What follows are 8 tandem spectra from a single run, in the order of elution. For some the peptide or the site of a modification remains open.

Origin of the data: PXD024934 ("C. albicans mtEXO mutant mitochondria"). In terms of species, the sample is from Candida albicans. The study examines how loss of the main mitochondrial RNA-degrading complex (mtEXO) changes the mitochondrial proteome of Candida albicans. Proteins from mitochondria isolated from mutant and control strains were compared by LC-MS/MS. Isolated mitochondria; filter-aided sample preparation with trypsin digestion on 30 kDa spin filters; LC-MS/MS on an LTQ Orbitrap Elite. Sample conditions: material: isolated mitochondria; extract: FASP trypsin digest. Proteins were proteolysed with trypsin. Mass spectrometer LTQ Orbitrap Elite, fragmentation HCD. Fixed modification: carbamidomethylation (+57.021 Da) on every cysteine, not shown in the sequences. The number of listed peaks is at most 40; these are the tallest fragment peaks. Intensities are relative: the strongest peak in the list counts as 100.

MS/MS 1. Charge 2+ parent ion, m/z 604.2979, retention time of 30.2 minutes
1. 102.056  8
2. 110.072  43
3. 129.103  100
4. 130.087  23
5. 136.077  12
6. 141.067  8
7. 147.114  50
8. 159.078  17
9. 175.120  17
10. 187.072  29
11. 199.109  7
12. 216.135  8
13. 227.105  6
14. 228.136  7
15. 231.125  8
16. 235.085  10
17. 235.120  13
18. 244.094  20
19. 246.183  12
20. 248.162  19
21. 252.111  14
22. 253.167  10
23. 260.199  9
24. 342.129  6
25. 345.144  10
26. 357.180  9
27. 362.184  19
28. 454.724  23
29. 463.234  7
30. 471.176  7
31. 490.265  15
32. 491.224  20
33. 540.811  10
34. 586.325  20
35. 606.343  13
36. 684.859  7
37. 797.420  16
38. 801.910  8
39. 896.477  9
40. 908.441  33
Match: GELPEDEYKK
Probability: 50%
Other contenders: anything else - 50%
Observed mass: 1206.581 Da
Peaks accounted for:
147.114,y(1)
908.441,y(7)
454.724,y(7) 2+
187.072,b(2)
129.103,y(1)-H2O
130.087,y(1)-NH3
159.078,a(2)
342.129,PED internal
471.176,PEDE internal
102.056,E immonium
136.077,Y immonium

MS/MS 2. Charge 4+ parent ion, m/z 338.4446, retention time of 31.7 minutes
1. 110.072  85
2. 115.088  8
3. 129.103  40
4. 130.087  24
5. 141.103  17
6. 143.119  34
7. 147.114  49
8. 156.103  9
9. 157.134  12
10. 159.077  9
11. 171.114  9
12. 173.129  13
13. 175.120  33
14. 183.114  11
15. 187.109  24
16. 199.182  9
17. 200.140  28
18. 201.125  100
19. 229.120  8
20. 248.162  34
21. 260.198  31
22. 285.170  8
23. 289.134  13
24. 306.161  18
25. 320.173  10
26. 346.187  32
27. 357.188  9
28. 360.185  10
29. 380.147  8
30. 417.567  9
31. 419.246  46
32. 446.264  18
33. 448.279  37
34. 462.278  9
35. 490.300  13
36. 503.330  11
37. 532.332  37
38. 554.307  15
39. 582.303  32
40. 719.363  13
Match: VAERPQHLIMR isolated at M+1
Probability: 99%
Calculated monoisotopic mass: 1348.7398 Da
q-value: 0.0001
Observed mass: 1349.749 Da (M+1 peak)
Peaks accounted for:
175.120,y(1)
306.161,y(2)
419.246,y(3)
532.332,y(4)
417.567,y(10) 3+
171.114,b(2)
289.134,y(2)-NH3
143.119,a(2)
357.188,AER internal
110.072,H immonium

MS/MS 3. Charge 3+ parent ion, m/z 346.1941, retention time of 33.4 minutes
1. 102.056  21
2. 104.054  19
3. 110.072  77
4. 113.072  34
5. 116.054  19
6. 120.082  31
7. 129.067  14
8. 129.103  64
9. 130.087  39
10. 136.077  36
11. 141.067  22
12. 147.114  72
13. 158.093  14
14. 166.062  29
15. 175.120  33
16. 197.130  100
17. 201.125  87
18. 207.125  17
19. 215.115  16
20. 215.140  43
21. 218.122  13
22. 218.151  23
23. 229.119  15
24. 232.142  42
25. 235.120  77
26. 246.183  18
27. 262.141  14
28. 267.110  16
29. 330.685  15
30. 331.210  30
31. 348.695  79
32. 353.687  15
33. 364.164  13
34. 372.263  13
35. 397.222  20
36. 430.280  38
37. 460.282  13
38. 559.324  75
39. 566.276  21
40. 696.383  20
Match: ELPHEVVGR isolated at M+1
Probability: 99%
Calculated monoisotopic mass: 1034.5509 Da
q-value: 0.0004
Observed mass: 1035.560 Da (M+1 peak)
Peaks accounted for:
175.120,y(1)
232.142,y(2)
331.210,y(3)
430.280,y(4)
559.324,y(5)
696.383,y(6)
348.695,y(6) 2+
397.222,y(7) 2+
158.093,y(1)-NH3
215.115,y(2)-NH3
102.056,a(1)
215.140,a(2)
364.164,PHE internal
110.072,H immonium

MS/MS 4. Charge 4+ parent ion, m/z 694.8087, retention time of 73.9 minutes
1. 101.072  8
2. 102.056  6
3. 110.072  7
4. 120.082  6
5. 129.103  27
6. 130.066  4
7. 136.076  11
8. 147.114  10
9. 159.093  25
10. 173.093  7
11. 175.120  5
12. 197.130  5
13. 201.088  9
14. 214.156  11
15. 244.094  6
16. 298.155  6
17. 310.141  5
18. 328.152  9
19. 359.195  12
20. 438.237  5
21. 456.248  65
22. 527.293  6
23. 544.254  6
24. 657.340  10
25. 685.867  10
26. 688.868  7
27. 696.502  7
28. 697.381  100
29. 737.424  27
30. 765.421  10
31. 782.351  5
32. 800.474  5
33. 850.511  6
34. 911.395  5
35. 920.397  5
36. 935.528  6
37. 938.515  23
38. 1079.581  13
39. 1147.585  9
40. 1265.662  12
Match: EHAMELAEWNETAQDVNEDDKGSR isolated at M+2
Probability: 40%
Other contenders: anything else - 60%
Observed mass: 2775.206 Da (M+2 peak)
Peaks accounted for:
175.120,y(1)
920.397,y(8)
782.351,b(7)
911.395,b(8)
102.056,a(1)
101.072,Q immonium
110.072,H immonium
159.093,W immonium

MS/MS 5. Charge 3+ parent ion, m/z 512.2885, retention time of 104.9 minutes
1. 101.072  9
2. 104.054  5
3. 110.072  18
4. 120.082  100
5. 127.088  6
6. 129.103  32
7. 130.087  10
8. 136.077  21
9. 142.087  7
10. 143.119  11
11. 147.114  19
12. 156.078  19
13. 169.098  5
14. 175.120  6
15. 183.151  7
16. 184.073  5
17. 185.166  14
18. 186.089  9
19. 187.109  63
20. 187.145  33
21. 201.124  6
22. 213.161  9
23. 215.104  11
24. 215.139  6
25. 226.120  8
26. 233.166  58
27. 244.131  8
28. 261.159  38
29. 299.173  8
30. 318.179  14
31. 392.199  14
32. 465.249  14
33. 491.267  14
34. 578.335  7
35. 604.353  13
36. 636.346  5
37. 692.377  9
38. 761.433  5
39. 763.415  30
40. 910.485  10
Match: DVGSGLGTAAVIVMNK isolated at M+3
Probability: 90%
Calculated monoisotopic mass: 1530.8076 Da
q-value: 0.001
Observed mass: 1533.844 Da (M+3 peak)
Peaks accounted for:
147.114,y(1)
261.159,y(2)
392.199,y(3)
491.267,y(4)
604.353,y(5)
215.104,b(2)
129.103,y(1)-H2O
130.087,y(1)-NH3
578.335,y(12)-H2O 2+
187.109,a(2)
244.131,a(3)
104.054,M immonium

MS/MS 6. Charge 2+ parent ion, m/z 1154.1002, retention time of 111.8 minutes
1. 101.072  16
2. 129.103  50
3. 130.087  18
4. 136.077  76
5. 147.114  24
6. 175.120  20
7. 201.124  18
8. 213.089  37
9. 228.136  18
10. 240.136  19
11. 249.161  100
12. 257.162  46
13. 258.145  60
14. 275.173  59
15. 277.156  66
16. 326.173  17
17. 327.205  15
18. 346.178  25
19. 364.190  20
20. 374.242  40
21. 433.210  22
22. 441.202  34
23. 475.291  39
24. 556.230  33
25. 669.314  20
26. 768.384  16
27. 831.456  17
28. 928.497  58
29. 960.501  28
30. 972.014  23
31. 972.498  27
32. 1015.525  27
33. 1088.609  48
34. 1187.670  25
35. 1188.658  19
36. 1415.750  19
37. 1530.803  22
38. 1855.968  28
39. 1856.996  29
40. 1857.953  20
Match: LYSSPDLDDLVKENELTVQK isolated at M+1
Probability: 99%
Calculated monoisotopic mass: 2305.1689 Da
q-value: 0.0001
Observed mass: 2306.186 Da (M+1 peak)
Peaks accounted for:
147.114,y(1)
275.173,y(2)
374.242,y(3)
475.291,y(4)
831.456,y(7)
960.501,y(8)
1088.609,y(9)
1187.670,y(10)
1530.803,y(13)
1855.968,y(16)
928.497,y(16) 2+
972.014,y(17) 2+
1015.525,y(18) 2+
277.156,b(2)
364.190,b(3)
129.103,y(1)-H2O
130.087,y(1)-NH3
257.162,y(2)-H2O
258.145,y(2)-NH3
346.178,b(3)-H2O
433.210,b(4)-H2O
249.161,a(2)
201.124,TV internal
213.089,PD internal
228.136,VQ internal
326.173,PDL internal
441.202,PDLD internal
556.230,PDLDD internal
669.314,PDLDDL internal
101.072,Q immonium
136.077,Y immonium

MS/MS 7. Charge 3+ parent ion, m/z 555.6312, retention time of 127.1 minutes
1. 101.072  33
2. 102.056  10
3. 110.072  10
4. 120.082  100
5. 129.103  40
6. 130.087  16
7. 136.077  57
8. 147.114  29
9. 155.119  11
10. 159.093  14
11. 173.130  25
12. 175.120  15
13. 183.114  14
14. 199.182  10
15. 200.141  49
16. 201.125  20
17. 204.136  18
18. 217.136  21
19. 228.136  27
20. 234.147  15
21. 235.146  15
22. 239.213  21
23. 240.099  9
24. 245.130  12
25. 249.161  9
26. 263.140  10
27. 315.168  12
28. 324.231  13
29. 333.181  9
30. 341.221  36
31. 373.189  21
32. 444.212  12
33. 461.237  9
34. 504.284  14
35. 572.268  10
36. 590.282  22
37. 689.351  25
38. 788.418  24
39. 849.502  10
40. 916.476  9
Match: NLLYPFQVVEQEGK isolated at M+1
Probability: 99%
Calculated monoisotopic mass: 1662.8617 Da
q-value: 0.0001
Observed mass: 1663.872 Da (M+1 peak)
Peaks accounted for:
147.114,y(1)
204.136,y(2)
333.181,y(3)
461.237,y(4)
590.282,y(5)
689.351,y(6)
788.418,y(7)
916.476,y(8)
228.136,b(2)
341.221,b(3)
504.284,b(4)
129.103,y(1)-H2O
130.087,y(1)-NH3
315.168,y(3)-H2O
444.212,y(4)-NH3
572.268,y(5)-H2O
200.141,a(2)
217.136,PF-CO internal
245.130,PF internal
373.189,PFQ internal
101.072,Q immonium
102.056,E immonium
120.082,F immonium
136.077,Y immonium

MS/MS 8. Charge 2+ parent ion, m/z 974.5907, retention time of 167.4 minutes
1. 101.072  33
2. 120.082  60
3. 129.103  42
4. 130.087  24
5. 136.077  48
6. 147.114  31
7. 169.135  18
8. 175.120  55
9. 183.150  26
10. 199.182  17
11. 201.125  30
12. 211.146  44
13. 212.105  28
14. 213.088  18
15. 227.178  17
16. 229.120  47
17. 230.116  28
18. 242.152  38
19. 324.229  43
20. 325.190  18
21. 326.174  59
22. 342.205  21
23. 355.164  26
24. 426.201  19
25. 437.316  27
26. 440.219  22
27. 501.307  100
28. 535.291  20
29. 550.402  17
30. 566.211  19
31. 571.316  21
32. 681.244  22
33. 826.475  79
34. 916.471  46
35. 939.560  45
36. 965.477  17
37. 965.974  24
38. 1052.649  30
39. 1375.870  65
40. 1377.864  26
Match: LDLQTPLIILPLDPASVK isolated at M+2
Probability: 90%
Calculated monoisotopic mass: 1945.1500 Da
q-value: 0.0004
Observed mass: 1947.167 Da (M+2 peak)
Peaks accounted for:
147.114,y(1)
501.307,y(5)
826.475,y(8)
939.560,y(9)
1052.649,y(10)
1375.870,y(13)
229.120,b(2)
342.205,b(3)
571.316,b(5)
129.103,y(1)-H2O
130.087,y(1)-NH3
201.125,a(2)
324.229,PLI internal
326.174,PLD internal
437.316,PLII internal
550.402,PLIIL internal
101.072,Q immonium